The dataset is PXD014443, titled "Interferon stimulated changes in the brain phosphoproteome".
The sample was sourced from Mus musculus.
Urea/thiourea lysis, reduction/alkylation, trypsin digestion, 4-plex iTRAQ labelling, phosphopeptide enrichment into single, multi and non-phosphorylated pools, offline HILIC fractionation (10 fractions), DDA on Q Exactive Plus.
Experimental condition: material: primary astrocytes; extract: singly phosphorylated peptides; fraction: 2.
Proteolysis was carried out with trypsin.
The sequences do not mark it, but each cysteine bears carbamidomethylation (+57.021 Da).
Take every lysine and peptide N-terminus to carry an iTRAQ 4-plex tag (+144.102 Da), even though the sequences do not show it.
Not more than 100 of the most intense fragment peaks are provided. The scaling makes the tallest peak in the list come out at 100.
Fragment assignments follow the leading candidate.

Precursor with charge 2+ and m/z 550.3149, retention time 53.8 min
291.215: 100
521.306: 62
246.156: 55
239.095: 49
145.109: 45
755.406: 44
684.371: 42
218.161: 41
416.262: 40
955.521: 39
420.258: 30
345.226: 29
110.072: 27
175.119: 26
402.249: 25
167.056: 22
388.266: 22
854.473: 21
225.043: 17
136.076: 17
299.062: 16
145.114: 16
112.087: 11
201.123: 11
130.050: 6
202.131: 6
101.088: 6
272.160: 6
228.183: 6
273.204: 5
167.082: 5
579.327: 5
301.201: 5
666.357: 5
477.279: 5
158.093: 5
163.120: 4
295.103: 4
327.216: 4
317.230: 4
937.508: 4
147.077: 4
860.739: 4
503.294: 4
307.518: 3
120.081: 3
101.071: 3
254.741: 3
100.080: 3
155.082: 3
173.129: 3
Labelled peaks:
| m/z | ion |
|---|---|
| 291.215 | y1 |
| 420.258 | y2 |
| 521.306 | y3 |
| 684.371 | y4 |
| 755.406 | y5 |
| 854.473 | y6 |
| 246.156 | b1 |
| 345.226 | b2 |
| 416.262 | b3 |
| 579.327 | b4 |
| 273.204 | y1-H2O |
| 402.249 | y2-H2O |
| 503.294 | y3-H2O |
| 666.357 | y4-H2O |
| 327.216 | b2-H2O |
| 218.161 | a1 |
| 317.230 | a2 |
| 388.266 | a3 |
| 136.076 | imm Y |
| 145.109 | tag ion |
Suggested sequence: TVAYTEK, probability 0.99
Molecular formula: C44[13C]6H82N10[15N]2O15; Error: -1.1 ppm; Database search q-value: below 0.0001; Source protein: Protein disulfide-isomerase A3 (Pdia3, P27773); Organism: Mus musculus; Neutral mass: 1098.615 Da; Order taken from the database: none